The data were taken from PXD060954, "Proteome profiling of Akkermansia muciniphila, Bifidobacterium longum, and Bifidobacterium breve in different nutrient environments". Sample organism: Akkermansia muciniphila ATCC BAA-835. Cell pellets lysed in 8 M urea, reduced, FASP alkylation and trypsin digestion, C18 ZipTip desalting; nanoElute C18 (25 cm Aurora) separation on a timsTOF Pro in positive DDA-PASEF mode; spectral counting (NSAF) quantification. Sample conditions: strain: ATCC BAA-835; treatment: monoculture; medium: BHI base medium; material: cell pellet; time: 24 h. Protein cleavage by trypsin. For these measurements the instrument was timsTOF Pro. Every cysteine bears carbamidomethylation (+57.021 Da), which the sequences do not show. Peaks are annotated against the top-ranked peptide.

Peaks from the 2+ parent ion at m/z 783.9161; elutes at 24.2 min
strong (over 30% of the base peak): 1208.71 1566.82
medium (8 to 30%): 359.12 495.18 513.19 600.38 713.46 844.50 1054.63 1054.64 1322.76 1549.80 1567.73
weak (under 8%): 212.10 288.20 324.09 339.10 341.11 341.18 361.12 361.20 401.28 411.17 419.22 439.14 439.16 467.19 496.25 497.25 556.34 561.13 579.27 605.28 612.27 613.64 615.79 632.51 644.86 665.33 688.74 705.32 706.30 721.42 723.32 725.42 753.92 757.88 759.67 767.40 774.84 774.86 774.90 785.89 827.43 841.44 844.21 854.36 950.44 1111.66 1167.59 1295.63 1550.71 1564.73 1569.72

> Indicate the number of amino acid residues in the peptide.
The peptide is 15 residues long.

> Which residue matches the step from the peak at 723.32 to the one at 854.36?
Gap: 131.04 | Match: methionine (M) | Residue mass: 131.04

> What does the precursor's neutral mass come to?
Take the m/z, subtract 1.00728, multiply what remains by 2, and you get 1565.818 Da.

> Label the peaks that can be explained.
y2 (288.20), y3 (401.28), y6 (600.38), y7 (713.46), y8 (844.50), y10 (1054.64), y11 (1111.66), y11^2 (556.34), y12 (1208.71), y13 (1322.76), b3 (359.12), b5 (513.19), b7 (723.32), b8 (854.36), b3-H2O (341.11), b4-NH3 (439.14), b5-H2O (495.18), b7-H2O (705.32), b7-NH3 (706.30), b9-NH3 (950.44), p-H2O^2 (774.90), p (1566.82), internal NP (212.10)

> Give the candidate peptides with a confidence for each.
EDNPGPLMIGAALIR
Match probability: 0.99

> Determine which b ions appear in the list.
b3, b5, b7 and b8.

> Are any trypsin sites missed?
No site was missed.

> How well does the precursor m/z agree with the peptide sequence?
Theoretical m/z = 783.9191, thus error = -3.8 ppm.